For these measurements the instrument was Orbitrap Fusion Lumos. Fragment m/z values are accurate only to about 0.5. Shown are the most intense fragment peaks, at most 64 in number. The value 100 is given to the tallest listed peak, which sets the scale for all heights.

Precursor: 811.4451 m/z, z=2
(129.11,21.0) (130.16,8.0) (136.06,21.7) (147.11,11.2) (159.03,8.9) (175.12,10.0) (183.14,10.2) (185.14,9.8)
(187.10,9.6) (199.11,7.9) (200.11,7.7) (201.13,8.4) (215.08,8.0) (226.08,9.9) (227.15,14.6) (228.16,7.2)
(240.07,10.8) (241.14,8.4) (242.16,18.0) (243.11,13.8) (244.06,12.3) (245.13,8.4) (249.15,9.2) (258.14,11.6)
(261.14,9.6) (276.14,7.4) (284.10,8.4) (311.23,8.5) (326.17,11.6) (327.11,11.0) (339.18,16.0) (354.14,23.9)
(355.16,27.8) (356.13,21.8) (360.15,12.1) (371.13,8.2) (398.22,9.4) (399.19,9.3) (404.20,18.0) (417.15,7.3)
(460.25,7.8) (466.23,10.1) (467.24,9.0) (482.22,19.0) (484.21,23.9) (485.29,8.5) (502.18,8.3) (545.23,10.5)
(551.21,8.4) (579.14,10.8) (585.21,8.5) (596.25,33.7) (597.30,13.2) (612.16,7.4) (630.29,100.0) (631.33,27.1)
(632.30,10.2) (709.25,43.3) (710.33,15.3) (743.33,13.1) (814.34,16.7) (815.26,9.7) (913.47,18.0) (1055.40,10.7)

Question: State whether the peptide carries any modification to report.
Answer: Yes. On the peptide: cyclisation to pyroglutamate on the N-terminus.

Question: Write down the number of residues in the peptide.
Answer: Peptide length = 14 residues.

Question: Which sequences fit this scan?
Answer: (pyro)-QELQNLVAIPEKEK
Posterior probability: 0.99
Next best: nothing close

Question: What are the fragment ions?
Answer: y1-H2O = 129.11, y1 = 147.11, y2-H2O = 258.14, y2 = 276.14, a3 = 326.17, b3 = 354.14, y3 = 404.20, b4 = 482.22, b5-NH3 = 579.14, b5 = 596.25, b5 isotope = 597.30, y5-H2O = 612.16, y5 = 630.29, y5 isotope = 631.33, b6 = 709.25, b6 isotope = 710.33, y6 = 743.33, y7 = 814.34, y7 isotope = 815.26, y8 = 913.47

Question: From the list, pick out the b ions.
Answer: b3, b4, b5 and b6.

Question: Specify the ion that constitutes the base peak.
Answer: m/z 630.29 is due to y5, that is, the last 5 residues (PEKEK), charge 1+.